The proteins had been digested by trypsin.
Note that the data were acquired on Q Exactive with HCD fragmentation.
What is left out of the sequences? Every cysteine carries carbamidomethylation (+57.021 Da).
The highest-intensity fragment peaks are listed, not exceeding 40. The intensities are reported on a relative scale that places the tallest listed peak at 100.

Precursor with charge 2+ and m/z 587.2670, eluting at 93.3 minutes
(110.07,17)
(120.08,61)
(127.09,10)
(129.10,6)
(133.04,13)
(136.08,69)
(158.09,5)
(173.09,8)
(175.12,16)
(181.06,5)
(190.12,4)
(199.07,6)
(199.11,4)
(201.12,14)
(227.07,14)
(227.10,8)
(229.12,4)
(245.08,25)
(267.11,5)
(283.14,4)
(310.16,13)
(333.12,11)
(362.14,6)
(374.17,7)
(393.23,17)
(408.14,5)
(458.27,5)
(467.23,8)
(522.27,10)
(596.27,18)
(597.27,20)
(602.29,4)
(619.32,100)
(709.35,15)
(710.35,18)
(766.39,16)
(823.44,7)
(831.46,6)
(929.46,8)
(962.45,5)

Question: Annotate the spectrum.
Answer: 175.12 is y1 +R | 393.23 is y3 +FA | 522.27 is y4 +E | 619.32 is y5 +P | 310.16 is y5++ | 766.39 is y6 +F | 929.46 is y7 +Y | 245.08 is b2 +ED | 408.14 is b3 +Y | 158.09 is y1-NH3 | 602.29 is y5-NH3 | 227.07 is b2-H2O | 199.11 is internal PE-CO | 227.10 is internal PE | 374.17 is internal FPE | 120.08 is immonium F | 136.08 is immonium Y

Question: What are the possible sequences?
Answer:
  EDYFPEFAR: 0.99

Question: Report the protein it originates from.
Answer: Guanine nucleotide-binding protein G(s) subunit alpha isoforms short (GNAS, P63092), residues 309 to 317.